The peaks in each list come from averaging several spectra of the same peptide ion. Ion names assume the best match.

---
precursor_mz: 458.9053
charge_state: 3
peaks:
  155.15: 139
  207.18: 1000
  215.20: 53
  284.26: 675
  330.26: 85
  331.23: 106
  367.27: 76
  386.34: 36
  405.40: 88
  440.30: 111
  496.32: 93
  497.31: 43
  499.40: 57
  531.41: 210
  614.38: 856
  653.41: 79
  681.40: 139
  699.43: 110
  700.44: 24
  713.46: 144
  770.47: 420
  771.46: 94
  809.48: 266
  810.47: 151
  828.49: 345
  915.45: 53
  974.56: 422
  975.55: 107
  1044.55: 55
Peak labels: 284.26 [y2 +HK] | 614.38 [y5 +TND] | 713.46 [y6 +V] | 770.47 [y7 +G] | 974.56 [y9 +FG] | 531.41 [y10++ +S] | 496.32 [y4-NH3] | 809.48 [y8-H2O] | 405.40 [y8-H2O++] | 1044.55 [y10-NH3] | 771.46 [y7 13C] | 810.47 [y8-H2O 13C] | 975.55 [y9 13C]
Proposed peptide: TVISFGGVTNDHK
Reliability: 99%
Could also be: n/a
Modifications: none
Calculated mass: 1373.6939 Da
Backbone bonds with an ion: 6 of 12

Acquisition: In terms of species, the sample is from Zea mays. The fragments were produced by HCD. Expect fragment mass errors of up to 0.5 m/z.